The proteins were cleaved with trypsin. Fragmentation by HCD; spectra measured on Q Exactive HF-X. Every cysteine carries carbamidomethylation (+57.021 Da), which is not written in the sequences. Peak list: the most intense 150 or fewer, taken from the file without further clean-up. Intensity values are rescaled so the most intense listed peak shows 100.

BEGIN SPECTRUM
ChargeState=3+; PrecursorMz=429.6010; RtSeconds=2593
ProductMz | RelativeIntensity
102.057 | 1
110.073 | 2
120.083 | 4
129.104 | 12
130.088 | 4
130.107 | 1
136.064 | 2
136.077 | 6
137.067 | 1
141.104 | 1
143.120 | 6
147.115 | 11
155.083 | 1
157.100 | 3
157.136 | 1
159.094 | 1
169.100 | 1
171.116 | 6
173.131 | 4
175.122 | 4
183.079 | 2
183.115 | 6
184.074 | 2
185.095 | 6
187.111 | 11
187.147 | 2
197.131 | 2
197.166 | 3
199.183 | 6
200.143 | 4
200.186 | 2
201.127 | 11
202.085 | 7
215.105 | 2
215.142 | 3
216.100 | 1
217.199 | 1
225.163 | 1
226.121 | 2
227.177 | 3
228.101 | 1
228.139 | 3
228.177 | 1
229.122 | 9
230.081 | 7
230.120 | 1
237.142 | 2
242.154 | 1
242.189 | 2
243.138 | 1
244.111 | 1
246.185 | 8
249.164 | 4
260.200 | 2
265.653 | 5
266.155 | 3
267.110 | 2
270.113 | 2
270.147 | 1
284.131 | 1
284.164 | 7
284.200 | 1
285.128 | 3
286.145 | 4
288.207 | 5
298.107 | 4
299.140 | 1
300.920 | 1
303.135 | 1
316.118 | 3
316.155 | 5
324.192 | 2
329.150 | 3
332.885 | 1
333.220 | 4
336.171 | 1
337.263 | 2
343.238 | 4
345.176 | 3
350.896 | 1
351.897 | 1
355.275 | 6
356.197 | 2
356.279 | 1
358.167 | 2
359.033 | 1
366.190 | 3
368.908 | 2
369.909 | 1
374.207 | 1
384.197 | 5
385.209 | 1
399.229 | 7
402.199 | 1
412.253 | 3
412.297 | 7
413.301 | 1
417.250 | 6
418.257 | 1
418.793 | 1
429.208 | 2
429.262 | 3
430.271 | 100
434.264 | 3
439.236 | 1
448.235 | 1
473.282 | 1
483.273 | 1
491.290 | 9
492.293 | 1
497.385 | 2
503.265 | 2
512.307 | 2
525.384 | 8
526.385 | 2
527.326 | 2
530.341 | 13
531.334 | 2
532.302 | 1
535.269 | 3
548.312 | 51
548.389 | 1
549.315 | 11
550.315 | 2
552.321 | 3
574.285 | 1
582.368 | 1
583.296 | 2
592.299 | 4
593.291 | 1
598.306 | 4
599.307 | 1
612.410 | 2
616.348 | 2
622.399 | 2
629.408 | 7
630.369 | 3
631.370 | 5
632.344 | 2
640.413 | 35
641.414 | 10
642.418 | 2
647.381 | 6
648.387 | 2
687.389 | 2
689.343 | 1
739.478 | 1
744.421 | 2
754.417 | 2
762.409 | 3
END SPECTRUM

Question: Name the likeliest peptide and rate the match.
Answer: KLIGIDVGGTSVK [99%]

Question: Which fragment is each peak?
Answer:
147.115  y1
246.185  y2
333.220  y3
434.264  y4
491.290  y5
548.312  y6
647.381  y7
324.192  y7^2
762.409  y8
242.189  b2
355.275  b3
412.297  b4
525.384  b5
640.413  b6
739.478  b7
129.104  y1-H2O
130.088  y1-NH3
473.282  y5-H2O
237.142  y5-H2O^2
265.653  y6-H2O^2
225.163  b2-NH3
337.263  b3-H2O
622.399  b6-H2O
512.307  b11-H2O^2
497.385  a5
216.100  int. GGT
284.200  int. LIG
286.145  int. GID
303.135  int. GGTS
329.150  int. DVGG
399.229  int. IGID
130.107  y1-H2O isotope
266.155  y6-H2O^2 isotope
356.279  b3 isotope
413.301  b4 isotope
492.293  y5 isotope
526.385  b5 isotope
549.315  y6 isotope
550.315  y6 2nd isotope
641.414  b6 isotope
642.418  b6 2nd isotope
648.387  y7 isotope

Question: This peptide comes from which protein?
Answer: Glucokinase (glcK, A0A1D2LU08, Brochothrix thermosphacta), residues 4 to 16.